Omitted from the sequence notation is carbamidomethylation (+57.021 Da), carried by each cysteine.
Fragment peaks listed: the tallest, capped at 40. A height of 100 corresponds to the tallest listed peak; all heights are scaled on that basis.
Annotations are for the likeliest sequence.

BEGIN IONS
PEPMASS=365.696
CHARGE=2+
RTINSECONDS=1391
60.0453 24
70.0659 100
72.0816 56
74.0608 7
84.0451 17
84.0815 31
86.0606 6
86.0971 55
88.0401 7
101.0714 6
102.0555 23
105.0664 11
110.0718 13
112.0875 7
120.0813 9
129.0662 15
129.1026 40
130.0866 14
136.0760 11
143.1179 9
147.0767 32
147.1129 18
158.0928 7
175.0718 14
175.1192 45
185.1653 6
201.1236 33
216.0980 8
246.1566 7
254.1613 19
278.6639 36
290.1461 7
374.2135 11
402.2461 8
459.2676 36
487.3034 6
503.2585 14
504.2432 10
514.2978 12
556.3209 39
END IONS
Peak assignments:
- 60.0453: a1
- 70.0659: imm P
- 86.0971: imm L/I
- 112.0875: imm R-NH3
- 147.0767: a2
- 158.0928: y1-NH3
- 175.0718: b2
- 175.1192: y1
- 278.6639: y5^2
- 402.2461: y3
- 459.2676: y4
- 556.3209: y5
Best hit: SSPGNLR
Match probability: 80%
Also possible: SSPGNIR [10%]
These differ only by I and L, which have the same mass.

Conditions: Sample organism: Mus musculus. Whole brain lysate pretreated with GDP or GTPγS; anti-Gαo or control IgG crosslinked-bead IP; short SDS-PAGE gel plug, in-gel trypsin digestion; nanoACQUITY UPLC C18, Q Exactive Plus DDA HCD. Conditions of this sample: material: whole brain lysate immunoprecipitate; treatment: anti-Gαo IP, GTPγS; dose: 100 µM nucleotide; extract: gel plug in-gel tryptic digest. Proteins were subjected to digestion with trypsin. The instrument was Q Exactive Plus.